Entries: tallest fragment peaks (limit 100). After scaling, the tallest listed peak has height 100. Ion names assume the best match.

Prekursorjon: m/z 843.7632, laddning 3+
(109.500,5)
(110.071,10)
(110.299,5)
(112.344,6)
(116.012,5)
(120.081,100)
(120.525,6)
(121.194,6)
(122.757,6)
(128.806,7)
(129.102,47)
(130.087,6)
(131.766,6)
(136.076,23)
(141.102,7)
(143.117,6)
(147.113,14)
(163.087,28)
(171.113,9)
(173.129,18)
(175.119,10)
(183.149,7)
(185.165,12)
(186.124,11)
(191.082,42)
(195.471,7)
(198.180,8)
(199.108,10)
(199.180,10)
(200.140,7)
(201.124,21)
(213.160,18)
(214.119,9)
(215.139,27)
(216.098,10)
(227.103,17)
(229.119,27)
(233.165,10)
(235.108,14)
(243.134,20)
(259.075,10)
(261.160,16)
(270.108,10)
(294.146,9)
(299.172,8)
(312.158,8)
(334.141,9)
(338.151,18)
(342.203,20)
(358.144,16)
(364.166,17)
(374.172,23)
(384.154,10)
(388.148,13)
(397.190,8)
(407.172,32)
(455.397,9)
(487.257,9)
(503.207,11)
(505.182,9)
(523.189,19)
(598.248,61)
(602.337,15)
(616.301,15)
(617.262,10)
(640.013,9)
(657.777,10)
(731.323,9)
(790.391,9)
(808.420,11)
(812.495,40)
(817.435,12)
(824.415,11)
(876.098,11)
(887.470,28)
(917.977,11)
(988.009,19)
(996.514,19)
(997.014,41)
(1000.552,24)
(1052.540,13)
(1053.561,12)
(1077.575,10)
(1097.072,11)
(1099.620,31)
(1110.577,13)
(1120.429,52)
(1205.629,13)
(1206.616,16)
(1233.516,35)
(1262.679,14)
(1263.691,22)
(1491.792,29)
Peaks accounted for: 147.113 y1 | 602.337 y5 | 887.470 y8 | 1000.552 y9 | 1099.620 y10 | 1262.679 y11 | 1491.792 y13 | 917.977 y16(2+) | 997.014 y18(2+) | 1097.072 y20(2+) | 129.102 y1-H2O | 130.087 y1-NH3 | 988.009 y18-H2O(2+) | 120.081 imm F | 136.076 imm Y | 1263.691 y11 iso1
Best hit: (+42.01)-FFSIGTN(+0.98)DLTQYVLAVDRGNQK (prob. 90%); or (+42.01)-FFSIGTNDLTQYVLAVDRGNQK picked at isotope +1 (prob. 10%)
A deamidated peptide is hard to tell from a heavier isotope of the unmodified one.
Calculated mass: 2528.2547 Da
Error: +5.2 ppm
Share of listed intensity explained: 28%

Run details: Derived from Borreliella burgdorferi. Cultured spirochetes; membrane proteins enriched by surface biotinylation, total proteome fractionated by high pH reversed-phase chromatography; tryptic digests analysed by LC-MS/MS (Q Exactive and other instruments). Conditions of this sample: run type: fraction series; strain: B31-5A4; extract: total proteome, high pH reversed-phase fractionation; fraction: fraction 12.